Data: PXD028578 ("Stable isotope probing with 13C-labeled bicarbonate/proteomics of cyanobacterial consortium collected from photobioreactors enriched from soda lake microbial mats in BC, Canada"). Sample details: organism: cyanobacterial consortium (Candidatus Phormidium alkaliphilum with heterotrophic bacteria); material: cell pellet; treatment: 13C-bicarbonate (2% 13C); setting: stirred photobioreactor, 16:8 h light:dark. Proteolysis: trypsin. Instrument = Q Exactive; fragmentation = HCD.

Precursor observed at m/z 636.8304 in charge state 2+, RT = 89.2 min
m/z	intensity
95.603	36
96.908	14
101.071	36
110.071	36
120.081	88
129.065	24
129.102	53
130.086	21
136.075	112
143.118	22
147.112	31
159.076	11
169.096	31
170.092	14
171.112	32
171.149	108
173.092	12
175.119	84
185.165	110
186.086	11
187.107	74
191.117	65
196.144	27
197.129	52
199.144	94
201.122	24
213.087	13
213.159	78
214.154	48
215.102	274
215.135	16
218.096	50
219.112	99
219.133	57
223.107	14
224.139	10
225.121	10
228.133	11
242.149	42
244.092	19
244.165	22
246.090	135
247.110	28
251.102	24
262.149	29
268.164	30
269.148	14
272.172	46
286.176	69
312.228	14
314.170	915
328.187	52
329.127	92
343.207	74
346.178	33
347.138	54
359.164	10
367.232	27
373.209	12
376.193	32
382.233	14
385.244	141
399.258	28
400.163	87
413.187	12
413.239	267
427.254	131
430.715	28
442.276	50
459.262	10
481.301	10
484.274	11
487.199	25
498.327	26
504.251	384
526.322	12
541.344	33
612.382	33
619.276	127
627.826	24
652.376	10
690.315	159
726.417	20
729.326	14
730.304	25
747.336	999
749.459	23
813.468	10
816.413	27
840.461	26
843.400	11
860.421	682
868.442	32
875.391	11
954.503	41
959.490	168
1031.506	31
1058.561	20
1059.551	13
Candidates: {"VDVVIGADGANSR": "confident"}
Mods: none
Theoretical neutral mass: 1271.6470 Da
Mass error: -0.6 ppm
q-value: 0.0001
Neutral mass: 1271.646 Da
Fragment assignments: int. GA-CO = 101.071, int. GA = 129.065, int. IG-CO = 143.118, int. IG = 171.112, int. VV-CO = 171.149, y1 = 175.119, int. VI-CO = 185.165, int. AN = 186.086, a2 = 187.107, int. VV = 199.144, int. VI = 213.159, b2 = 215.102, int. IGA = 242.149, int. GAD = 244.092, y2 = 262.149, a3 = 286.176, int. VVI = 312.228, b3 = 314.170, y3-NH3 = 359.164, y3 = 376.193, a4 = 385.244, b4 = 413.239, int. DVVI = 427.254, y9 2+ = 430.715, a5 = 498.327, y5 = 504.251, b5 = 526.322, y6 = 619.276, precursor-H2O 2+ = 627.826, y7 = 690.315, y8-H2O = 729.326, y8-NH3 = 730.304, y8 = 747.336, y9-NH3 = 843.400, y9 = 860.421, y10 = 959.490, y11 = 1058.561